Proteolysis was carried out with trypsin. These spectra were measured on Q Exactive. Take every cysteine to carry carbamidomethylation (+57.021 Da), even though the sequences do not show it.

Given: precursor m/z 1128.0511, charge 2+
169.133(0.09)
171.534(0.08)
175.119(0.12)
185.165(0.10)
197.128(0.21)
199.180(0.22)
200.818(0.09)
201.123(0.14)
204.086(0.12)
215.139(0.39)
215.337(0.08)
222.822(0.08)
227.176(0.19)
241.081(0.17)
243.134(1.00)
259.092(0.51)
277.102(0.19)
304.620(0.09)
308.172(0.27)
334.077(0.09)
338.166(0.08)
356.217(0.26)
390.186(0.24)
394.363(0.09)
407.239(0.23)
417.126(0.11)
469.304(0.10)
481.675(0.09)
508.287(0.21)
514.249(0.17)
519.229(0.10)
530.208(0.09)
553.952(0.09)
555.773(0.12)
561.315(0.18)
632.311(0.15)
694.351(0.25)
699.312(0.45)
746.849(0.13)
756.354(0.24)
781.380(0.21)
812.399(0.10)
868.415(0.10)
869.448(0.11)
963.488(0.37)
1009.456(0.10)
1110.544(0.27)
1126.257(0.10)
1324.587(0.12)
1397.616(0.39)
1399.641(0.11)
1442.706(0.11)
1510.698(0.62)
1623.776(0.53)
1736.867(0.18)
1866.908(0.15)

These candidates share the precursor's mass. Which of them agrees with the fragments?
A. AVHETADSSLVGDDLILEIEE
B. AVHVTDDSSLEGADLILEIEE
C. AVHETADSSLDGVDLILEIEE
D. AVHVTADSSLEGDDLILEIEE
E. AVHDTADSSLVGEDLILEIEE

D, sequence AVHVTADSSLEGDDLILEIEE. For the b and y ions, the match counts are 13 for A, 13 for B, 11 for C, 18 for D and 11 for E.

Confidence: 99%
Assigned peaks: 277.102 is y2 | 390.186 is y3 | 519.229 is y4 | 632.311 is y5 | 308.172 is b3 | 407.239 is b4 | 508.287 is b5 | 694.351 is b7 | 781.380 is b8 | 868.415 is b9 | 1110.544 is b11 | 555.773 is b11 2+ | 1397.616 is b14 | 699.312 is b14 2+ | 1510.698 is b15 | 1623.776 is b16 | 812.399 is b16 2+ | 1736.867 is b17 | 259.092 is y2-H2O | 561.315 is b6-H2O | 963.488 is b10-H2O | 746.849 is b15-H2O 2+ | 199.180 is int(LI-CO) | 201.123 is int(VT) | 215.139 is int(LE-CO) | 227.176 is int(LI) | 243.134 is int(LE) | 356.217 is int(ILE) | 417.126 is int(EGDD) | 469.304 is int(LILE)